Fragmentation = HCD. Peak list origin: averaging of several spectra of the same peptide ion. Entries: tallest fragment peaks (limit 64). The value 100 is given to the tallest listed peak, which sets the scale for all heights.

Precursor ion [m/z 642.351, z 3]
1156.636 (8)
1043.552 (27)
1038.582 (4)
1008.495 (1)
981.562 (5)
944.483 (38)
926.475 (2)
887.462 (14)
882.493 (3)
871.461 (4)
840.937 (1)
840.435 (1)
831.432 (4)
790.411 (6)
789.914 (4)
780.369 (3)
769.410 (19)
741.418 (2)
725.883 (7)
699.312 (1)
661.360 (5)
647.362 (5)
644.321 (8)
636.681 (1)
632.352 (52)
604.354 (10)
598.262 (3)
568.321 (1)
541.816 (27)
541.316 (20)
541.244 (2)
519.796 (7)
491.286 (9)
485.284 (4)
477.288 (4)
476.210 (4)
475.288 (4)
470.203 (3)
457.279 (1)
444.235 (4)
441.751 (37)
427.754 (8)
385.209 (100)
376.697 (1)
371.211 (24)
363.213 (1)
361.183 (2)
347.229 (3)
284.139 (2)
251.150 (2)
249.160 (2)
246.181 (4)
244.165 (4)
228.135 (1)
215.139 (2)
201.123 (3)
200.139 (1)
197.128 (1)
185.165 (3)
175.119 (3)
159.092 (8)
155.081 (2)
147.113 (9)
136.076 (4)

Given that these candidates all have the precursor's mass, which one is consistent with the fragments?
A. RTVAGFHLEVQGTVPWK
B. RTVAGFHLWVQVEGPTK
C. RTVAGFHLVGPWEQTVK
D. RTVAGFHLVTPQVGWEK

Choice C, RTVAGFHLVGPWEQTVK. Totals of matched b and y ions: 10 for A, 10 for B, 25 for C and 14 for D.

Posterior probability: 99%
Peak assignments: 147.113 y1 | 246.181 y2 | 347.229 y3 | 475.288 y4 | 790.411 y6 | 887.462 y7 | 444.235 y7 2+ | 944.483 y8 | 1043.552 y9 | 1156.636 y10 | 485.284 b5 | 632.352 b6 | 769.410 b7 | 385.209 b7 2+ | 882.493 b8 | 441.751 b8 2+ | 981.562 b9 | 491.286 b9 2+ | 1038.582 b10 | 519.796 b10 2+ | 568.321 b11 2+ | 661.360 b12 2+ | 725.883 b13 2+ | 789.914 b14 2+ | 840.435 b15 2+ | 457.279 y4-H2O | 926.475 y8-H2O | 376.697 b7-NH3 2+ | 831.432 b15-H2O 2+ | 604.354 a6 | 741.418 a7 | 636.681 prec-NH3 3+ | 155.081 int. GP | 201.123 int. TV | 228.135 int. VAG | 251.150 int. HL | 284.139 int. PW | 470.203 int. GPWE | 541.244 int. PWEQ | 159.092 imm(W) | 840.937 b15 2+ M+1